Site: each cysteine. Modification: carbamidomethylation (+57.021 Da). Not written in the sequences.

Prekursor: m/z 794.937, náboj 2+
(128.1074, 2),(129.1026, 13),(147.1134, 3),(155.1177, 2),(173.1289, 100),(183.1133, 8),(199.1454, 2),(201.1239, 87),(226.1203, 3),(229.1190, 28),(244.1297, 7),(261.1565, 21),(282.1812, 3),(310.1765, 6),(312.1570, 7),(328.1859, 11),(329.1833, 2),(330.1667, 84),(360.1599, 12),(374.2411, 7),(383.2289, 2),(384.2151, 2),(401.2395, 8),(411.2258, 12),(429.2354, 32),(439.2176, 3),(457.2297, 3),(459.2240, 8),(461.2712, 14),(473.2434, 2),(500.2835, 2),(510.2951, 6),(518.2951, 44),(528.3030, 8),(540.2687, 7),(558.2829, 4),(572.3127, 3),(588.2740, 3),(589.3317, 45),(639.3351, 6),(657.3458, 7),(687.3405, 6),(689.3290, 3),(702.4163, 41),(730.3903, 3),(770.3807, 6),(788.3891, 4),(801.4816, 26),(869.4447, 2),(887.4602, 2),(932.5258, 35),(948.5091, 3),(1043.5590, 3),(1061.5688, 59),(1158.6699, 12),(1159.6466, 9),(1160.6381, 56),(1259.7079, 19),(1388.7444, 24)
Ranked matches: {"TVEVVEMVLAGSINK": "99%"}
PTMs: none | Formula: C69H121N17O23S | Theoretical neutral mass: 1587.8542 Da | Matched intensity: 92% | Backbone bonds with an ion: 13 of 14 | From protein: Acetylglutamate kinase (argB, Q576T8) | Location: 95-109 | Taxon: Brucella abortus | Measured neutral mass: 1587.859 Da
Assigned peaks:
129.10  y1-H2O
147.11  y1
173.13  a2
183.11  b2-H2O
199.15  int(VV)
201.12  b2
229.12  int(VE)
244.13  y2-NH3
261.16  y2
310.18  int(VEV-H2O)
312.16  b3-H2O
328.19  int(VEV)
329.18  int(LAGS)
330.17  b3
360.16  int(VEM)
374.24  y3
401.24  a4
411.23  b4-H2O
429.24  b4
457.23  int(EVVE)
461.27  y4
473.24  int(EMVL)
500.28  y5-H2O
510.30  b5-H2O
518.30  y5
528.30  b5
589.33  y6
639.34  b6-H2O
657.35  b6
702.42  y7
770.38  b7-H2O
788.39  b7
801.48  y8
869.44  b8-H2O
887.46  b8
932.53  y9
1043.56  y10-H2O
1061.57  y10
1160.64  y11
1259.71  y12
1388.74  y13

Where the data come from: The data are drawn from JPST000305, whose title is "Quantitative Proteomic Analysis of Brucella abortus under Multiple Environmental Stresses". The biological source of the sample is Brucella abortus. Experimental condition: strain: 104-M; material: cells. The peptides come from proteins digested with trypsin. The data come from Q Exactive.